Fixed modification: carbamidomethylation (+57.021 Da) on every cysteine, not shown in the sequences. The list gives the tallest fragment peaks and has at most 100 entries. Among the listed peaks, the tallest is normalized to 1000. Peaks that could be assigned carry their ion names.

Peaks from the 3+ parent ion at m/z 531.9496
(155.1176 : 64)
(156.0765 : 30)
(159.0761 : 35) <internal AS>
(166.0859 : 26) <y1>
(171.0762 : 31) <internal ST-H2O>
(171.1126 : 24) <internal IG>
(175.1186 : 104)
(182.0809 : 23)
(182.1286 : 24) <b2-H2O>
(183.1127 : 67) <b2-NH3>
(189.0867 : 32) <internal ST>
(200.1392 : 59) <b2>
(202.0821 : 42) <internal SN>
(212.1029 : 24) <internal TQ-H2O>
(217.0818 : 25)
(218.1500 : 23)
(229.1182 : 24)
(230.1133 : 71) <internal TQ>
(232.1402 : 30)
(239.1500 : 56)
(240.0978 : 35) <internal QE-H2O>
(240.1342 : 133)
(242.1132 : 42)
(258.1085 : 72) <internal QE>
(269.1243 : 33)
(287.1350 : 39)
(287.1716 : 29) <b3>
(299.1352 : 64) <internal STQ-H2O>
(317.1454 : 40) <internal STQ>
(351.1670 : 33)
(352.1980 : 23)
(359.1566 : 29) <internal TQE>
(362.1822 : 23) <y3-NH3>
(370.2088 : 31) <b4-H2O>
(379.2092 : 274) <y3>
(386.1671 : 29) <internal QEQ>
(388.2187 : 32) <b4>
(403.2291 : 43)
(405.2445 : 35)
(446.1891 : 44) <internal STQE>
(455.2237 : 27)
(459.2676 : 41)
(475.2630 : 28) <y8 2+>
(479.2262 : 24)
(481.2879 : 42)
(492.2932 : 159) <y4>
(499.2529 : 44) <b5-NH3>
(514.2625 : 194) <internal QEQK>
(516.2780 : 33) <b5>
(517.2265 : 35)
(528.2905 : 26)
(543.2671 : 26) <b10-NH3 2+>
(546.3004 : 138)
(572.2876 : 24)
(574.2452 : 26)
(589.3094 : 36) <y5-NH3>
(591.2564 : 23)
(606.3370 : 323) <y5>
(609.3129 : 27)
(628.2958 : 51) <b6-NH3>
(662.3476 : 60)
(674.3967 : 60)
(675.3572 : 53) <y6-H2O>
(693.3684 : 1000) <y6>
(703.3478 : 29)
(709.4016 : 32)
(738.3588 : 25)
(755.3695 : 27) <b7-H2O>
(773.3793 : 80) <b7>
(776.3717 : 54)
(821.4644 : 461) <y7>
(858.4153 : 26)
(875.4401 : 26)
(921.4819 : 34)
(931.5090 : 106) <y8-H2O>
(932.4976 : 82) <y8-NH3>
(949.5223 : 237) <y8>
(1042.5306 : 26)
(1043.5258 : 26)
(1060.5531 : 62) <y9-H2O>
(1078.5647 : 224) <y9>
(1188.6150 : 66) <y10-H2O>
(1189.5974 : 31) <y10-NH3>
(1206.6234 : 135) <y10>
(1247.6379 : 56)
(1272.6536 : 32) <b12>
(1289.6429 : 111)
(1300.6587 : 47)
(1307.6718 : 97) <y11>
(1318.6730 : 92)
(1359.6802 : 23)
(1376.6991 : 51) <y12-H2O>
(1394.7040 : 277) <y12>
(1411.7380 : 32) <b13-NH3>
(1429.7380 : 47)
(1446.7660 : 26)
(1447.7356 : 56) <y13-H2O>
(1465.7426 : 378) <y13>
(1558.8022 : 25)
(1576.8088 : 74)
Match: KASTQEQKSNIGRF
Confidence: high
Modified residues: none
Molecular formula: C67H112N22O23
Calculated mass: 1592.8271 Da
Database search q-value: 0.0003
Protein match: Guanine nucleotide-binding protein-like 3 homolog (nst-1, Q21086)
Precursor neutral mass: 1592.827 Da

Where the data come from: Sample from Caenorhabditis elegans. The protein sample was treated with chymotrypsin for digestion.